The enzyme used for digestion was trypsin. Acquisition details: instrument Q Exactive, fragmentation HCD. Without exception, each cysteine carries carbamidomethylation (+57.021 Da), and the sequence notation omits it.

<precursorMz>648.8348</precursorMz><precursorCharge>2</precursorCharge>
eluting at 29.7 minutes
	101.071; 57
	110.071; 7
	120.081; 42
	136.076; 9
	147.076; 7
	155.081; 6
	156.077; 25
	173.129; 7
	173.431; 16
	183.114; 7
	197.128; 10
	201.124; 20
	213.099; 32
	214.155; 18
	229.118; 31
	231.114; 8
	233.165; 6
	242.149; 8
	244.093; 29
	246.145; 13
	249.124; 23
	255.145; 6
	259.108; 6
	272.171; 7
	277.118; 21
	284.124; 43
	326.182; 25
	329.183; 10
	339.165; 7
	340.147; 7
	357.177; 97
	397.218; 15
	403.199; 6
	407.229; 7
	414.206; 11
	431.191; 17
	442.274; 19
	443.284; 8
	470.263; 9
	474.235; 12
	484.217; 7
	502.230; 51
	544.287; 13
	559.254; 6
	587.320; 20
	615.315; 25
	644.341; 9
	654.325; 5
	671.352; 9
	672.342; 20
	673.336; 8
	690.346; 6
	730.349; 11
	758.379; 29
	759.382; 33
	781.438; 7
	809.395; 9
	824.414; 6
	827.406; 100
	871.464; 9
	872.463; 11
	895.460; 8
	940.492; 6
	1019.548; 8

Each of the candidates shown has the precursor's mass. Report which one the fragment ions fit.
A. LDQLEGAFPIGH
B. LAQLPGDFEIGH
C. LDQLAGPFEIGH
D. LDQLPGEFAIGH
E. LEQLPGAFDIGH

Candidate D. Match counts for b and y ions: 9 for A, 3 for B, 9 for C, 13 for D and 3 for E.

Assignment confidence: firm, 99%
Annotated peaks: y1+ (156.077), y2+ (213.099), y3+ (326.182), y4+ (397.218), y5+ (544.287), y6+ (673.336), y7+ (730.349), y8+ (827.406), y8++ (414.206), y9+ (940.492), b2+ (229.118), b3+ (357.177), b4+ (470.263), y8-H2O+ (809.395), b3-H2O+ (339.165), b3-NH3+ (340.147), a2+ (201.124), a3+ (329.183), int PG (155.081), int QL-CO (214.155), int QL (242.149), int DQ (244.093), int EF-CO (249.124), int EF-H2O (259.108), int EF (277.118), int PGE (284.124), int PGEF (431.191), int PGEFA (502.230), int PGEFAI (615.315), imm(Q) (101.071), imm(H) (110.071), imm(F) (120.081)